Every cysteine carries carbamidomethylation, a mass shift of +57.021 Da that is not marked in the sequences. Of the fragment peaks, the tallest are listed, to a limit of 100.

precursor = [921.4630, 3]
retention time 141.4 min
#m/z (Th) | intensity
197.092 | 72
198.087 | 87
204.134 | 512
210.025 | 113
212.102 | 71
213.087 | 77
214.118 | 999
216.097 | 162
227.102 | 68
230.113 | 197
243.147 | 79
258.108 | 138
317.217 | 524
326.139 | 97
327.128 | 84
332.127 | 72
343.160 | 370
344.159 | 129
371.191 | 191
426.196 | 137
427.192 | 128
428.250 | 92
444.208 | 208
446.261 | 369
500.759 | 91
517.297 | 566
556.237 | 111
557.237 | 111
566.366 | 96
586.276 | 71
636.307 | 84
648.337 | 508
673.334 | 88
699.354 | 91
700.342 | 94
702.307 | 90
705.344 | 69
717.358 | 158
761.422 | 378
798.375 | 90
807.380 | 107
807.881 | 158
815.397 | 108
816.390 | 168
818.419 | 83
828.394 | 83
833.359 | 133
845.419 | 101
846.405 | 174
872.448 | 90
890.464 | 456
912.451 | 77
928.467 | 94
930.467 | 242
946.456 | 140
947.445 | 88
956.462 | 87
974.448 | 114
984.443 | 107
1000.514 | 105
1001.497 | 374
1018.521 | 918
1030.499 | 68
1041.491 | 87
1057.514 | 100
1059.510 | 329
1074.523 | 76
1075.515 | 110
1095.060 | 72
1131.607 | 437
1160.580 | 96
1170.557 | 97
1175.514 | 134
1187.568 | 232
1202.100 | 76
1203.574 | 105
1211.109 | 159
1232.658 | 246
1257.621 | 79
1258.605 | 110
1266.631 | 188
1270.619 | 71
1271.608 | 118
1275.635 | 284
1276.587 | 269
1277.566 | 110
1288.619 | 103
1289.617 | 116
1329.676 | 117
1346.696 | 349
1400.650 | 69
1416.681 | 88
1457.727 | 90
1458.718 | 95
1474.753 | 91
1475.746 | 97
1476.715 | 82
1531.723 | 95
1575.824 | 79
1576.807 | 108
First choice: NVETMNKLEQTQNTIQELMAELGK
Confidence in the match: confident, 99%
Next best: -
Modified residues: none | Formula: C115H196N32O42S2 | Mass error: +1.6 ppm | Share of listed intensity explained: 63% | Backbone bonds with an ion: 18 of 23 | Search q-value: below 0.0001 | Precursor neutral mass: 2761.367 Da
Ions assigned:
- 204.13: y2
- 317.22: y3
- 446.26: y4
- 517.30: y5
- 648.34: y6
- 761.42: y7
- 890.46: y8
- 1018.52: y9
- 1131.61: y10
- 1232.66: y11
- 1346.70: y12
- 1474.75: y13
- 214.12: b2
- 343.16: b3
- 444.21: b4
- 930.47: b8
- 1059.51: b9
- 1187.57: b10
- 1288.62: b11
- 1416.68: b12
- 816.39: b14++
- 428.25: y4-H2O
- 872.45: y8-H2O
- 1000.51: y9-H2O
- 500.76: y9-H2O++
- 1329.68: y12-NH3
- 1457.73: y13-NH3
- 1202.10: y21-NH3++
- 197.09: b2-NH3
- 426.20: b4-H2O
- 557.24: b5-H2O
- 912.45: b8-H2O
- 807.38: b14-H2O++
- 807.88: b14-NH3++
- 198.09: NT-H2O internal
- 212.10: QT-H2O internal
- 216.10: NT internal
- 230.11: QT internal
- 258.11: EQ internal
- 332.13: MAE internal
- 371.19: LEQ internal
- 1289.62: b11 13C
- 1458.72: y13-NH3 13C
- 1475.75: y13 13C

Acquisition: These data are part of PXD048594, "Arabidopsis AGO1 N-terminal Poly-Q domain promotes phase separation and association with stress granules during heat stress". The sample analysed here came from Arabidopsis thaliana. Conditions of this sample: material: seedlings, GFP immunoprecipitate. Protease for the digest: trypsin. Instrument for these spectra: Q Exactive Plus.